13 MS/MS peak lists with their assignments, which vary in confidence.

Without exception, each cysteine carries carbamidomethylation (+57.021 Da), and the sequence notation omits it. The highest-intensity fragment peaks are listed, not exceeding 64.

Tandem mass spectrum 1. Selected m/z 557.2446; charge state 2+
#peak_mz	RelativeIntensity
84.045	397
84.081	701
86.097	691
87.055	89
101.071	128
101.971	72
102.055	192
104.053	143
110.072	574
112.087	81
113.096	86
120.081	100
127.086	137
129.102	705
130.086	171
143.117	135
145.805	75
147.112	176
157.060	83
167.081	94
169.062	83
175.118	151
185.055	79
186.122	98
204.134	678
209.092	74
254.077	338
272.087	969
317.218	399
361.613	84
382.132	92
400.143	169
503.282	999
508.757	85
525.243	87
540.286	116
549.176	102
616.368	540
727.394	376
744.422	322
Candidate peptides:
#1 SS[Phospho]DQLGELGK (confidence 0.65)
#2 S[Phospho]SDQLGELGK (confidence 0.35)
The site of the modification is ambiguous.
Annotation for the first candidate: 147.11 y1 +K; 204.13 y2 +G; 317.22 y3 +L; 503.28 y5 +GE; 616.37 y6 +L; 744.42 y7 +Q; 129.10 y1-H2O; 130.09 y1-NH3; 186.12 y2-H2O; 727.39 y7-NH3; 157.06 b2-H3PO4; 272.09 b3-H3PO4; 400.14 b4-H3PO4; 84.05 imm E-H2O; 84.08 imm K-NH3; 86.10 imm L/I; 101.07 imm Q; 102.06 imm E

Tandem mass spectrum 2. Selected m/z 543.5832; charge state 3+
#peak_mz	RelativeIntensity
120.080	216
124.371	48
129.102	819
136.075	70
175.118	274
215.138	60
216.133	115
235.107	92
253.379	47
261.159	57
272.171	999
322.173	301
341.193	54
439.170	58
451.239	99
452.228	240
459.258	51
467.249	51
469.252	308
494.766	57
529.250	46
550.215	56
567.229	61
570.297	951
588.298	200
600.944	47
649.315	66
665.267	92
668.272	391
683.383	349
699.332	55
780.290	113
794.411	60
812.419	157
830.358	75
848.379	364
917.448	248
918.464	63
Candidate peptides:
#1 SKKDEMELTQS[Phospho]PR (confidence 0.99)
Monoisotopic mass: 1627.7277 Da | Precursor error: +0.1 ppm | Intensity explained: 47% | Bonds covered: 9 of 12
Annotation: 175.12 y1 +R; 272.17 y2 +P; 439.17 y3 +S[Phospho]; 567.23 y4 +Q; 668.27 y5 +T; 216.13 b2 +SK; 459.26 b4 +KD; 588.30 b5 +E; 848.38 b7 +ME; 341.19 y3-H3PO4; 469.25 y4-H3PO4; 683.38 y6-H3PO4; 812.42 y7-H3PO4; 830.36 b7-H2O; 215.14 internal LT

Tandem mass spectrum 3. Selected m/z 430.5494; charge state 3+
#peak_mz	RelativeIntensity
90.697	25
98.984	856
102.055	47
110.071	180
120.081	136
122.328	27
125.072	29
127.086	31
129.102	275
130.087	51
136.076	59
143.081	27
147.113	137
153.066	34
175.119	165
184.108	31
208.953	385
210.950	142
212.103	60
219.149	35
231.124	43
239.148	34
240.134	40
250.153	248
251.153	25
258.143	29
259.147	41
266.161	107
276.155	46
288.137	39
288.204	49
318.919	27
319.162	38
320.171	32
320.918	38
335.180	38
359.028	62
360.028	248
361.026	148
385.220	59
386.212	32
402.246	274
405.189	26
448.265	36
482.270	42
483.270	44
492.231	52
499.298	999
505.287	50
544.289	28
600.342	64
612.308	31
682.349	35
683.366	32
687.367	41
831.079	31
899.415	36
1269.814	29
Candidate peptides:
#1 KHS[Phospho]LGSTPNLR (confidence 0.98)
Monoisotopic mass: 1288.6289 Da | Precursor error: -2.0 ppm | Intensity explained: 40% | Bonds covered: 6 of 10
Annotation: 175.12 y1 +R; 288.20 y2 +L; 402.25 y3 +N; 499.30 y4 +P; 250.15 y4²⁺; 600.34 y5 +T; 266.16 b2 +KH; 385.22 y3-NH3; 482.27 y4-NH3; 125.07 b2-NH3²⁺; 335.18 b3-H3PO4; 448.27 b4-H3PO4; 505.29 b5-H3PO4; 240.13 internal LGS-H2O; 258.14 internal LGS; 110.07 imm H

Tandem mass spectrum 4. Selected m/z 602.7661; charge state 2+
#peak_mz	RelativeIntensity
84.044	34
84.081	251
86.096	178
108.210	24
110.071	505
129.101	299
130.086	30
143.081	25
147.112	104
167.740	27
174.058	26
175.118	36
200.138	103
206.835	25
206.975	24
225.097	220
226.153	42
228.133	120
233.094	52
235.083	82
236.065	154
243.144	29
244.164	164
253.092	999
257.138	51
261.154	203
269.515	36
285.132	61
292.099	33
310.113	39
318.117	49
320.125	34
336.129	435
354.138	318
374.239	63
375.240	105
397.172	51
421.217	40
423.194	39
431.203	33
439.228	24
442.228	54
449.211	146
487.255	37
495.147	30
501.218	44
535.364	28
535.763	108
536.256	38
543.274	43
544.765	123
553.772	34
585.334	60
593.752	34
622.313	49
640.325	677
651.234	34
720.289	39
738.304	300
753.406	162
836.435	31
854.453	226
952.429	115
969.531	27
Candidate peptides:
#1 DHTIPTES[Phospho]PK (confidence 0.90)
#2 DHTIPT[Phospho]ESPK (confidence 0.10)
The site of the modification is ambiguous.
Monoisotopic mass: 1203.5173 Da | Precursor error: +0.3 ppm | Intensity explained: 73% | Bonds covered: 5 of 9
Annotation for the first candidate: 147.11 y1 +K; 244.16 y2 +P; 738.30 y6; 952.43 y8 +TI; 253.09 b2 +DH; 354.14 b3 +T; 129.10 y1-H2O; 130.09 y1-NH3; 226.15 y2-H2O; 442.23 y4-H3PO4; 543.27 y5-H3PO4; 640.33 y6-H3PO4; 720.29 y6-H2O; 753.41 y7-H3PO4; 854.45 y8-H3PO4; 235.08 b2-H2O; 336.13 b3-H2O; 449.21 b4-H2O; 225.10 a2; 553.77 p-H3PO4²⁺; 593.75 p-H2O²⁺; 495.15 internal PTES[Phospho]; 84.04 imm E-H2O; 84.08 imm K-NH3; 86.10 imm L/I; 110.07 imm H

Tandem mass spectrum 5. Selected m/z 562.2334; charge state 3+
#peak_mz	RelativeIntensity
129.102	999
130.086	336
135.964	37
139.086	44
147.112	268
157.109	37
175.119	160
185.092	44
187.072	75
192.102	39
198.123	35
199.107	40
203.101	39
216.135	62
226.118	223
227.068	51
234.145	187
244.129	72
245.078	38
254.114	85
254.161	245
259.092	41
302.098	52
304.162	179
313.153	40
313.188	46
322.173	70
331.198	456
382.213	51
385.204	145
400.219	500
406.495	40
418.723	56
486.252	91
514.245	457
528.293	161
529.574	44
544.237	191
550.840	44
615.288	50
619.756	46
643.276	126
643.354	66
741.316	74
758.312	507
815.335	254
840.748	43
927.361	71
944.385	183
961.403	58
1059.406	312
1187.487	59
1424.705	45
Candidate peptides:
#1 RPMEEDGEDKS[Phospho]PSK (confidence 0.99)
Monoisotopic mass: 1683.6811 Da | Precursor error: -1.6 ppm | Intensity explained: 74% | Bonds covered: 11 of 13
Annotation: 147.11 y1 +K; 234.15 y2 +S; 331.20 y3 +P; 741.32 y6 +DKS[Phospho]; 254.16 b2 +RP; 385.20 b3 +M; 514.25 b4 +E; 758.31 b6 +ED; 815.34 b7 +G; 944.39 b8 +E; 1059.41 b9 +D; 1187.49 b10 +K; 129.10 y1-H2O; 130.09 y1-NH3; 216.14 y2-H2O; 313.19 y3-H2O; 400.22 y4-H3PO4; 322.17 y6-H3PO4²⁺; 486.25 a4; 529.57 p-H3PO4³⁺; 185.09 internal PS; 187.07 internal GE; 227.07 internal ED-H2O; 244.13 internal DK; 245.08 internal ED; 259.09 internal EE; 302.10 internal EDG

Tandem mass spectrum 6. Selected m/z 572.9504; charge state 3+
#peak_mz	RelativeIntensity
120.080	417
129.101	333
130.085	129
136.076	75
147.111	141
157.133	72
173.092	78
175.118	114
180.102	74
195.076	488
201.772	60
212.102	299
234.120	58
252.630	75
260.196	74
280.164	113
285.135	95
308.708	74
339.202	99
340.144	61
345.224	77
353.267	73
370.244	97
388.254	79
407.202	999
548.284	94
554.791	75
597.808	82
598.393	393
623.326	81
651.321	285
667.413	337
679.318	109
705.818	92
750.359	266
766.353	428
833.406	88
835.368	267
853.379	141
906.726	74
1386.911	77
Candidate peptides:
#1 RSYPFDSVS[Phospho]PLQLK (confidence 0.99)
Monoisotopic mass: 1715.8284 Da | Precursor error: +0.6 ppm | Intensity explained: 62% | Bonds covered: 9 of 13
Annotation: 147.11 y1 +K; 260.20 y2 +L; 388.25 y3 +Q; 598.39 y5 +PL; 407.20 b3 +RSY; 252.63 b4²⁺ +P; 651.32 b5 +F; 766.35 b6 +D; 853.38 b7 +S; 129.10 y1-H2O; 130.09 y1-NH3; 370.24 y3-H2O; 667.41 y6-H3PO4; 835.37 b7-H2O; 623.33 a5; 339.20 internal PLQ; 120.08 imm F; 136.08 imm Y

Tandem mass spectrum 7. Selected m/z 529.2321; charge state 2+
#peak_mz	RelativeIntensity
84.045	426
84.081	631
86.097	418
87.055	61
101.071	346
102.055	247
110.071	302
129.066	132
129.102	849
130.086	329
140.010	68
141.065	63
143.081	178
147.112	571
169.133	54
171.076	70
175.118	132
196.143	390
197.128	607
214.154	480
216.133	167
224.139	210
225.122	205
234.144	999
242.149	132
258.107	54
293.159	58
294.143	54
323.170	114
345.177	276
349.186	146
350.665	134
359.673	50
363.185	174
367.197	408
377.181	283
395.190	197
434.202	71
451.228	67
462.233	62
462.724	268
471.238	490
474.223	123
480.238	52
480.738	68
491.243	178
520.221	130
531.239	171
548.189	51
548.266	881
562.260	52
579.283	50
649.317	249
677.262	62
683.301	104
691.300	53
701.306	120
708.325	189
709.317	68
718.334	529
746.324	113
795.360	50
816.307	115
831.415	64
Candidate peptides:
#1 QLS[Phospho]TGQESK (confidence 0.98)
Monoisotopic mass: 1056.4489 Da | Precursor error: +0.7 ppm | Intensity explained: 63% | Bonds covered: 7 of 8
Annotation: 147.11 y1 +K; 234.14 y2 +S; 363.19 y3 +E; 491.24 y4 +Q; 548.27 y5 +G; 649.32 y6 +T; 816.31 y7 +S[Phospho]; 242.15 b2 +QL; 129.10 y1-H2O; 130.09 y1-NH3; 216.13 y2-H2O; 345.18 y3-H2O; 474.22 y4-NH3; 531.24 y5-NH3; 718.33 y7-H3PO4; 359.67 y7-H3PO4²⁺; 831.42 y8-H3PO4; 224.14 b2-H2O; 225.12 b2-NH3; 677.26 b6-H2O; 101.07 a1; 214.15 a2; 480.24 p-H3PO4²⁺; 520.22 p-H2O²⁺; 258.11 internal QE; 84.05 imm E-H2O; 84.08 imm K-NH3; 86.10 imm L/I; 102.06 imm E

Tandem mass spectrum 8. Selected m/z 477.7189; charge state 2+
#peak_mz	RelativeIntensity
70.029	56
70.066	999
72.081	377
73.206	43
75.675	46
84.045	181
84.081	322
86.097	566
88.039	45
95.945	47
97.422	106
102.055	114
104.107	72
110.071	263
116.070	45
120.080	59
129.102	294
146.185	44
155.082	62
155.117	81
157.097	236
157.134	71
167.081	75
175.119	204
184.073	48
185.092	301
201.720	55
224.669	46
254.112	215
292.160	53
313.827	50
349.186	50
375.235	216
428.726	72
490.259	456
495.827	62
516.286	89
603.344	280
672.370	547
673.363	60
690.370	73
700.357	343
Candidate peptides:
#1 SPS[Phospho]IDSIR (confidence 0.65)
#2 S[Phospho]PSIDSIR (confidence 0.30)
The site of the modification is ambiguous.
Annotation for the first candidate: 175.12 y1 +R; 375.24 y3 +SI; 490.26 y4 +D; 603.34 y5 +I; 185.09 b2 +SP; 672.37 y6-H3PO4; 167.08 b2-H2O; 254.11 b3-H3PO4; 157.10 a2; 428.73 p-H3PO4²⁺; 70.07 imm P; 86.10 imm L/I; 88.04 imm D; 673.36 y6-H3PO4 iso1

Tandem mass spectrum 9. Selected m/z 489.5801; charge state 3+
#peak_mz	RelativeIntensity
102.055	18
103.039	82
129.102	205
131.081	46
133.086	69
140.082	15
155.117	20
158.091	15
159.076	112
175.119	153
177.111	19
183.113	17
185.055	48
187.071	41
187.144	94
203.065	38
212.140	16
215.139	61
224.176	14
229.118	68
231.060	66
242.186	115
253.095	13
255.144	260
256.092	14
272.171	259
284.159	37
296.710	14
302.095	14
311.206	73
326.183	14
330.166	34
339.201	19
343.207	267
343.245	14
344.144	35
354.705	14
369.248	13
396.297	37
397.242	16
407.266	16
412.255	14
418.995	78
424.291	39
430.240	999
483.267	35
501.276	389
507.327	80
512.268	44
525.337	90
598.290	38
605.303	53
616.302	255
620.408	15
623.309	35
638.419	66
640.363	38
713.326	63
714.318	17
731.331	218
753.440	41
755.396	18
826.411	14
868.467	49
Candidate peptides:
#1 LKS[Phospho]ITLDDASAPR (confidence 0.95)
Monoisotopic mass: 1465.7178 Da | Precursor error: +0.5 ppm | Intensity explained: 79% | Bonds covered: 9 of 12
Annotation: 175.12 y1 +R; 272.17 y2 +P; 343.21 y3 +A; 430.24 y4 +S; 501.28 y5 +A; 616.30 y6 +D; 731.33 y7 +D; 242.19 b2 +LK; 623.31 b5 +S[Phospho]IT; 158.09 y1-NH3; 255.14 y2-NH3; 326.18 y3-NH3; 483.27 y5-H2O; 713.33 y7-H2O; 224.18 b2-H2O; 311.21 b3-H3PO4; 424.29 b4-H3PO4; 525.34 b5-H3PO4; 605.30 b5-H2O; 638.42 b6-H3PO4; 868.47 b8-H3PO4; 131.08 internal AS-CO; 159.08 internal AS; 187.07 internal DA; 187.14 internal IT-CO; 203.07 internal DD-CO; 215.14 internal IT; 229.12 internal LD; 231.06 internal DD; 302.10 internal DDA; 330.17 internal TLD; 344.14 internal LDD; 714.32 y7-H2O iso1

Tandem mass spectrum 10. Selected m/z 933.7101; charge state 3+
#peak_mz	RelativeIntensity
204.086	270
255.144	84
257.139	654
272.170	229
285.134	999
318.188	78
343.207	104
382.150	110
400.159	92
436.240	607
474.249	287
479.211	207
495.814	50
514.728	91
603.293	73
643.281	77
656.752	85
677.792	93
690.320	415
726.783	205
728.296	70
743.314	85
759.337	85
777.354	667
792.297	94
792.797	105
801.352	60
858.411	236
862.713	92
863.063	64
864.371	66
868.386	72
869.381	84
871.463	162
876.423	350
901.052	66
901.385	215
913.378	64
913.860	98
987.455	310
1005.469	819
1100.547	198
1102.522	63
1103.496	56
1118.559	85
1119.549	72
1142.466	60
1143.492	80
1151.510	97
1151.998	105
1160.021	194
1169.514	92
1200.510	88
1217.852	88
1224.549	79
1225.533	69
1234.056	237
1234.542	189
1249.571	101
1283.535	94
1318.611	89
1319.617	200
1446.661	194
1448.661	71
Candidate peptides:
#1 HFDSTGRSS[Phospho]AEGAS[Phospho]MIEVSSEMAPR (confidence 0.45)
#2 HFDSTGRS[Phospho]SAEGAS[Phospho]MIEVSSEMAPR (confidence 0.35)
#3 HFDS[Phospho]TGRSSAEGAS[Phospho]MIEVSSEMAPR (confidence 0.15)
The site of the modification is ambiguous.
Annotation for the first candidate: 272.17 y2 +PR; 343.21 y3 +A; 474.25 y4 +M; 603.29 y5 +E; 690.32 y6 +S; 777.35 y7 +S; 876.42 y8 +V; 1005.47 y9 +E; 1118.56 y10 +I; 1249.57 y11 +M; 285.13 b2 +HF; 400.16 b3 +D; 801.35 b7; 656.75 b12²⁺; 255.14 y2-NH3; 759.34 y7-H2O; 858.41 y8-H2O; 987.46 y9-H2O; 1100.55 y10-H2O; 1318.61 y12-H3PO4; 1446.66 y14-H3PO4; 1151.51 y22-H3PO4²⁺; 382.15 b3-H2O; 479.21 b9-H3PO4²⁺; 514.73 b10-H3PO4²⁺; 643.28 b13-H3PO4²⁺; 726.78 b14-H3PO4²⁺; 792.30 b15-H3PO4²⁺; 913.38 b17-H3PO4²⁺; 257.14 a2; 901.05 p-H3PO4³⁺; 792.80 b15-H3PO4²⁺ iso1; 1119.55 y10 iso1; 1152.00 y22-H3PO4²⁺ iso1

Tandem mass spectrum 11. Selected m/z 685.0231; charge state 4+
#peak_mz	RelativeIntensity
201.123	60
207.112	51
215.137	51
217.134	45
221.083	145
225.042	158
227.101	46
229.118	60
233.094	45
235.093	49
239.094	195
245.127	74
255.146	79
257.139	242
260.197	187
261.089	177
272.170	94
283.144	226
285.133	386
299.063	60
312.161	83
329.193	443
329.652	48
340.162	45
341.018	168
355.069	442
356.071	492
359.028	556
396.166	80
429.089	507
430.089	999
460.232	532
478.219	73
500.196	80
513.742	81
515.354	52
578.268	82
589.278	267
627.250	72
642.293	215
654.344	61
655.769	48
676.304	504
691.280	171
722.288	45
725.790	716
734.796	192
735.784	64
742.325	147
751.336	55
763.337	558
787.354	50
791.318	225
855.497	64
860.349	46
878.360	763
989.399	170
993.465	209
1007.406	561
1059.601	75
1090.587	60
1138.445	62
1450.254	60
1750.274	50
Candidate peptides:
#1 HFES[Phospho]TGRASAEGASMMEDSSEMGPR (confidence 0.60)
#2 HFESTGRAS[Phospho]AEGASMMEDSSEMGPR (confidence 0.25)
#3 HFEST[Phospho]GRASAEGASMMEDSSEMGPR (confidence 0.15)
The site of the modification is ambiguous.
Annotation for the first candidate: 272.17 y2 +PR; 329.19 y3 +G; 460.23 y4 +M; 589.28 y5 +E; 676.30 y6 +S; 763.34 y7 +S; 878.36 y8 +D; 1007.41 y9 +E; 1138.45 y10 +M; 285.13 b2 +HF; 627.25 b11²⁺; 655.77 b12²⁺ +G; 691.28 b13²⁺ +A; 734.80 b14²⁺ +S; 255.15 y2-NH3; 312.16 y3-NH3; 329.65 y6-H2O²⁺; 860.35 y8-H2O; 989.40 y9-H2O; 396.17 b3-H2O; 478.22 b9-H3PO4²⁺; 513.74 b10-H3PO4²⁺; 578.27 b11-H3PO4²⁺; 642.29 b13-H3PO4²⁺; 725.79 b14-H2O²⁺; 751.34 b15-H3PO4²⁺; 791.32 b15-H2O²⁺; 257.14 a2; 233.09 internal ME-CO; 261.09 internal ME

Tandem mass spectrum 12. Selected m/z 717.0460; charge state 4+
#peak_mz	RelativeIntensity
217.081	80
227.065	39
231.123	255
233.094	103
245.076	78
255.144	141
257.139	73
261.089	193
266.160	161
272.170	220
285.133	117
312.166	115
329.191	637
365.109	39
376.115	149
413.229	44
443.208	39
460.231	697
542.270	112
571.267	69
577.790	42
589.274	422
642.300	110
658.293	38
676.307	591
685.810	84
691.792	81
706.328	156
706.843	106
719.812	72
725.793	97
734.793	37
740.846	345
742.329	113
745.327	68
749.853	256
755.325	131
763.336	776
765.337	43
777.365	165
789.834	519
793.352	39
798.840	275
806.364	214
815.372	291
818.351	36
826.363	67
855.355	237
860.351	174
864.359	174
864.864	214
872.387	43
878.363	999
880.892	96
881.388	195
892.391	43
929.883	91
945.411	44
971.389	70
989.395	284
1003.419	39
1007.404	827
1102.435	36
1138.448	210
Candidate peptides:
#1 KHFESTGRAS[Phospho]AEGASMMEDSSEMGPR (confidence 0.45)
#2 KHFES[Phospho]TGRASAEGASMMEDSSEMGPR (confidence 0.45)
#3 KHFEST[Phospho]GRASAEGASMMEDSSEMGPR (confidence 0.10)
The site of the modification is ambiguous.
Annotation for the first candidate: 272.17 y2 +PR; 329.19 y3 +G; 460.23 y4 +M; 589.27 y5 +E; 676.31 y6 +S; 763.34 y7 +S; 878.36 y8 +D; 1007.40 y9 +E; 1138.45 y10 +M; 266.16 b2 +KH; 413.23 b3 +F; 542.27 b4 +E; 719.81 b13²⁺; 755.33 b14²⁺ +A; 798.84 b15²⁺ +S; 864.36 b16²⁺ +M; 929.88 b17²⁺ +M; 255.14 y2-NH3; 312.17 y3-NH3; 443.21 y4-NH3; 571.27 y5-H2O; 658.29 y6-H2O; 745.33 y7-H2O; 860.35 y8-H2O; 989.40 y9-H2O; 577.79 b11-H3PO4²⁺; 749.85 b15-H3PO4²⁺; 789.83 b15-H2O²⁺; 815.37 b16-H3PO4²⁺; 855.36 b16-H2O²⁺; 880.89 b17-H3PO4²⁺; 945.41 b18-H3PO4²⁺; 217.08 internal ES; 227.07 internal ED-H2O; 233.09 internal ME-CO; 245.08 internal ED; 257.14 internal HF-CO; 261.09 internal ME; 285.13 internal HF; 376.12 internal MED; 864.86 b16²⁺ iso1; 881.39 b17-H3PO4²⁺ iso1

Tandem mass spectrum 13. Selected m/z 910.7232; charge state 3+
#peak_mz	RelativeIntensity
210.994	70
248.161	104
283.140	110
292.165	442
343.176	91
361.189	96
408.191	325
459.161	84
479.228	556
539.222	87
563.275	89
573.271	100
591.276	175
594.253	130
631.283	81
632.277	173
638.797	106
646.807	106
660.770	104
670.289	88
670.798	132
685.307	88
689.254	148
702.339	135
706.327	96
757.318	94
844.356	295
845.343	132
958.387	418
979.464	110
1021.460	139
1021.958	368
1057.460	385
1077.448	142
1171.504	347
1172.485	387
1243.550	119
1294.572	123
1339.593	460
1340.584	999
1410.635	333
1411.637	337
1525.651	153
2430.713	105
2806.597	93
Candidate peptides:
#1 KYS[Phospho]TEPGPHQNAPAN[Deamidated]VNSYDACTK (confidence 0.80)
#2 KYST[Phospho]EPGPHQNAPAN[Deamidated]VNSYDACTK (confidence 0.10)
#3 KYS[Phospho]TEPGPHQN[Deamidated]APANVNSYDACTK (confidence 0.10)
The site of the modification is ambiguous.
Annotation for the first candidate: 248.16 y2 +TK; 408.19 y3 +C; 479.23 y4 +A; 594.25 y5 +D; 757.32 y6 +Y; 844.36 y7 +S; 958.39 y8 +N; 1057.46 y9 +V; 1172.49 y10 +N[Deamidated]; 1243.55 y11 +A; 1340.58 y12 +P; 670.80 y12²⁺; 1411.64 y13 +A; 706.33 y13²⁺; 1525.65 y14 +N; 1021.46 y19²⁺; 292.17 b2 +KY; 459.16 b3 +S[Phospho]; 689.25 b5 +TE; 1077.45 b9; 539.22 b9²⁺; 361.19 b3-H3PO4; 591.28 b5-H3PO4; 979.46 b9-H3PO4; 646.81 b12-H3PO4²⁺; 283.14 internal NAP

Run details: The origin of the sample is Xenopus tropicalis. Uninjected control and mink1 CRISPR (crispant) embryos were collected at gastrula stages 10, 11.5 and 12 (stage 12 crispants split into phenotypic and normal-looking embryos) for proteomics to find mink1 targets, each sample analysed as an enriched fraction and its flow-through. Instrument of acquisition: LTQ Orbitrap Elite.